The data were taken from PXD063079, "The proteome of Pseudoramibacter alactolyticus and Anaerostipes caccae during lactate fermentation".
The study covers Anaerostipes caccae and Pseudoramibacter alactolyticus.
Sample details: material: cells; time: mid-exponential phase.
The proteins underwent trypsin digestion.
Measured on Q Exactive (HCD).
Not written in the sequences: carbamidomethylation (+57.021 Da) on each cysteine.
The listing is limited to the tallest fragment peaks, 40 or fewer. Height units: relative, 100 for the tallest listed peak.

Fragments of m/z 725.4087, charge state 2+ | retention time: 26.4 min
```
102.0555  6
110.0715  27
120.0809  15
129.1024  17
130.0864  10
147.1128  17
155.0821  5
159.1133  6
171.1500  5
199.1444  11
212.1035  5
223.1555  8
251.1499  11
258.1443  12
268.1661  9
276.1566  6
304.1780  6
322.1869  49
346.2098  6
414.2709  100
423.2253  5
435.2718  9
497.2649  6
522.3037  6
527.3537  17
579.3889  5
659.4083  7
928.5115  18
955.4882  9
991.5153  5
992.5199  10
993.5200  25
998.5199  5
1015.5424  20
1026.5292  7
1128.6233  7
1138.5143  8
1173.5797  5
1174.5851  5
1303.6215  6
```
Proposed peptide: AIHISPGN[Deamidated]SLIAQK
How sure: probable, 95%
Runners-up: n/a
Modified residues: deamidation on N8 | Calculated monoisotopic mass: 1448.7987 Da | Error: +2.8 ppm | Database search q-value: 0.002 | Species: Pseudoramibacter alactolyticus | Residues the ladder does not order: A1-H3, P6-N8, S9-L10, A12-Q13
Labelled peaks: imm H = 110.0715, y1-H2O = 129.1024, y1-NH3 = 130.0864, y1 = 147.1128, y2-NH3 = 258.1443, b3-H2O = 304.1780, b3 = 322.1869, y3 = 346.2098, b4 = 435.2718, b5 = 522.3037, y6 = 659.4083, y9 = 928.5115, b10 = 991.5153, y10-NH3 = 998.5199, y10 = 1015.5424, y11 = 1128.6233